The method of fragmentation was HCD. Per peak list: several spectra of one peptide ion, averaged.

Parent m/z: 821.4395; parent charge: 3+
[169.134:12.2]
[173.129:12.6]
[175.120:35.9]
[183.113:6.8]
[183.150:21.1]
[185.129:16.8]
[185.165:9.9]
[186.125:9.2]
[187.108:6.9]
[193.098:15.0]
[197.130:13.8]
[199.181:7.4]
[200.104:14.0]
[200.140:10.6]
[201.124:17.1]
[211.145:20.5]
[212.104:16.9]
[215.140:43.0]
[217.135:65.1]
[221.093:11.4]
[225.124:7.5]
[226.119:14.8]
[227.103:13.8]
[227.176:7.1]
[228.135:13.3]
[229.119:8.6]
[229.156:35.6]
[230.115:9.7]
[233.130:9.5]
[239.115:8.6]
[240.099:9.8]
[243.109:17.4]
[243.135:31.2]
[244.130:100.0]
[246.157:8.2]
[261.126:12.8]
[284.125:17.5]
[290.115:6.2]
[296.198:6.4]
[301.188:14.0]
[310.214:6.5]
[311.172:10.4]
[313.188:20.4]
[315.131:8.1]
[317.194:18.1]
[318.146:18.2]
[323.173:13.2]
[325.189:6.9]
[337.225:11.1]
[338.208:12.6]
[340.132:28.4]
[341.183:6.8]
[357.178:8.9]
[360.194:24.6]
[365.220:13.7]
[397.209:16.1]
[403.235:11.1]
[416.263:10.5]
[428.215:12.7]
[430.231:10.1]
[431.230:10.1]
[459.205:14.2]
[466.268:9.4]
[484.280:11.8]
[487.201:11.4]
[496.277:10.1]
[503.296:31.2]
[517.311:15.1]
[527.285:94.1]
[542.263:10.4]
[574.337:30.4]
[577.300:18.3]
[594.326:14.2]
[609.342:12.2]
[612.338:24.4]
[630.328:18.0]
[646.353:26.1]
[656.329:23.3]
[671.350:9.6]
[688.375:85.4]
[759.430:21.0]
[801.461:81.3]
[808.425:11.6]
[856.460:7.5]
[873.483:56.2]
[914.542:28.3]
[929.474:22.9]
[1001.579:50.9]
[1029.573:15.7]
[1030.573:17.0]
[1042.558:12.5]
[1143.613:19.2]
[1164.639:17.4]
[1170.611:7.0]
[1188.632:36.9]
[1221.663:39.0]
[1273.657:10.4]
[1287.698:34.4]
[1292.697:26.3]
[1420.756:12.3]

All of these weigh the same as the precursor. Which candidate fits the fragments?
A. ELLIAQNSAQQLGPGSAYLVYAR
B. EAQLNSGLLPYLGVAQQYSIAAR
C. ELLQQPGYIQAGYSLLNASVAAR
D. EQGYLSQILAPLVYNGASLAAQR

C. The counts of b and y ions that match are 4 for A, 5 for B, 20 for C and 2 for D.

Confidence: almost certain
Peak identities:
- y1, 175.120
- y2, 246.157
- y3, 317.194
- y4, 416.263
- y5, 503.296
- y6, 574.337
- y7, 688.375
- y8, 801.461
- y9, 914.542
- y10, 1001.579
- y11, 1164.639
- y12, 1221.663
- y13, 1292.697
- y14, 1420.756
- b2, 243.135
- b4, 484.280
- b5, 612.338
- b8, 929.474
- b9, 1042.558
- b10, 1170.611
- y7-NH3, 671.350
- b2-H2O, 225.124
- b3-H2O, 338.208
- b4-H2O, 466.268
- b5-H2O, 594.326
- a2, 215.140
- int IQA, 313.188
- int PGY, 318.146
- int PGYI, 431.230
- int PGYIQA, 630.328